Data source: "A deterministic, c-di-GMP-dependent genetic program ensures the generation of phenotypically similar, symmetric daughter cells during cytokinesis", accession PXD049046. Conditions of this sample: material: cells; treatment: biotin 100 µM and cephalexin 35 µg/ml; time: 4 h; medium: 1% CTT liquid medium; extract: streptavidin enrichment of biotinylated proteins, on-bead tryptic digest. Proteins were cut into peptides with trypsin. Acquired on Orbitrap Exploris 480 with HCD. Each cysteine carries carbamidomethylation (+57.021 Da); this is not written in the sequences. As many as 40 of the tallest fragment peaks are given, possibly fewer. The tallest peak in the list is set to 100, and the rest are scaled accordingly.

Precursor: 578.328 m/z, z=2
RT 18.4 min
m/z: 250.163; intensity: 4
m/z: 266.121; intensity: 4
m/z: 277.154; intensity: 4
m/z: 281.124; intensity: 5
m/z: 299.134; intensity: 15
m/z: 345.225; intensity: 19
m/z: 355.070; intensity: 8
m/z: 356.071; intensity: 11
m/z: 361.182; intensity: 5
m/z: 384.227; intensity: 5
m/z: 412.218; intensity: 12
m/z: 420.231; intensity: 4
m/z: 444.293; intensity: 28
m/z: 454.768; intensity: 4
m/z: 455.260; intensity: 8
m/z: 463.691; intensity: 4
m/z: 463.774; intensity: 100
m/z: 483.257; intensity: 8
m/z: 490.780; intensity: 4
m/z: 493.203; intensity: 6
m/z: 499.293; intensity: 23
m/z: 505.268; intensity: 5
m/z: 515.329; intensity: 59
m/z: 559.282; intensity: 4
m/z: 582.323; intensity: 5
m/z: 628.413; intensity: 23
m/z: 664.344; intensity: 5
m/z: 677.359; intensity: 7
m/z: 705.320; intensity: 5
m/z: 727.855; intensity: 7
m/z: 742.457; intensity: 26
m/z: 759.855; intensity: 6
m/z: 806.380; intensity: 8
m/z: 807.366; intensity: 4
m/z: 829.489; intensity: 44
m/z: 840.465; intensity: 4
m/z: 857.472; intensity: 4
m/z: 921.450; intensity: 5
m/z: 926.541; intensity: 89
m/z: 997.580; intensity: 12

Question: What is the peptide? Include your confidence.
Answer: GTAPSNLAVIGR
Match confidence: secure

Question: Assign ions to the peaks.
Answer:
m/z 463.774: y9^2+
m/z 926.541: y9
m/z 515.329: y5
m/z 829.489: y8
m/z 444.293: y4
m/z 742.457: y7
m/z 499.293: y10^2+
m/z 628.413: y6
m/z 345.225: y3
m/z 299.134: int(PSN)
m/z 412.218: int(PSNL)
m/z 997.580: y10
m/z 455.260: y9-17^2+
m/z 483.257: int(PSNLA)
m/z 281.124: int(PSN-18)
m/z 582.323: int(PSNLAV)
m/z 490.780: y10-17^2+
m/z 454.768: y9-18^2+

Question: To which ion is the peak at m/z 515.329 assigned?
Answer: Identity of m/z 515.329: y5 - the last 5 residues (AVIGR), charge 1+.